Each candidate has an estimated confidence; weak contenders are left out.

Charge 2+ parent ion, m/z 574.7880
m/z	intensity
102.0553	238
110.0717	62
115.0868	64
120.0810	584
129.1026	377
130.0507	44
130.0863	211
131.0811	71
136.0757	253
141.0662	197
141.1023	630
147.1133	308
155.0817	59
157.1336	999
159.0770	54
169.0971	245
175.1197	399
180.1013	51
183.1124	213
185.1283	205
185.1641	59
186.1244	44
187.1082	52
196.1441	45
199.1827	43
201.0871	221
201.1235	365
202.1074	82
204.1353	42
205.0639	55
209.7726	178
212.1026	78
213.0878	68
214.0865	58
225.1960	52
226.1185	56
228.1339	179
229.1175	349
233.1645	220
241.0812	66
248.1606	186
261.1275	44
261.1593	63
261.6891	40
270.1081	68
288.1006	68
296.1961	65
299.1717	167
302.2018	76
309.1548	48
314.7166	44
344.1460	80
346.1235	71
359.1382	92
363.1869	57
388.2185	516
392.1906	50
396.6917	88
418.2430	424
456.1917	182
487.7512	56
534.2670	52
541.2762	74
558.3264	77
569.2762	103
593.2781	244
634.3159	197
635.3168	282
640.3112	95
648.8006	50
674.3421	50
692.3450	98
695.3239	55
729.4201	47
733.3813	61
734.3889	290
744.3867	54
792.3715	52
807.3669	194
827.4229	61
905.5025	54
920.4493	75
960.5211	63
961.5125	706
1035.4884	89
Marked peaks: 147.1133 (y1), 248.1606 (y2), 363.1869 (y3), 593.2781 (y5), 692.3450 (y6), 807.3669 (y7), 920.4493 (y8), 1035.4884 (y9), 229.1175 (b2), 129.1026 (y1-H2O), 130.0863 (y1-NH3), 674.3421 (y6-H2O), 201.1235 (a2), 102.0553 (E immonium)
Putative peptide: IDLDVTEDTK (confidence 99%)
PTMs: none
Chemical formula: C48H81N11O21
Calculated mass: 1147.5608 Da
Precursor mass error: +0.5 ppm
Backbone bonds with an ion: 8 of 9
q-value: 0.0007
Protein: Calcineurin-like phosphoesterase domain-containing protein (PHATRDRAFT_48680, B7G833)
Species: Phaeodactylum tricornutum
Order not shown by the fragments: T6-E7

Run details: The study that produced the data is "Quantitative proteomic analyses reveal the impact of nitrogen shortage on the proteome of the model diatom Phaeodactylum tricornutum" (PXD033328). The biological source of the sample is Phaeodactylum tricornutum. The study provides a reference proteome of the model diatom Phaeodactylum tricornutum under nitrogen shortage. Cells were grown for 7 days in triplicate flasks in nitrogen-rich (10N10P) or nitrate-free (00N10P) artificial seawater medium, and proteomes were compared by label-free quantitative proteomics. Sample conditions: strain: Pt1 CCMP2561; material: cells; time: 7 days. Proteins were digested with trypsin. The mass spectrometer used was Q Exactive HF, with HCD as the fragmentation method.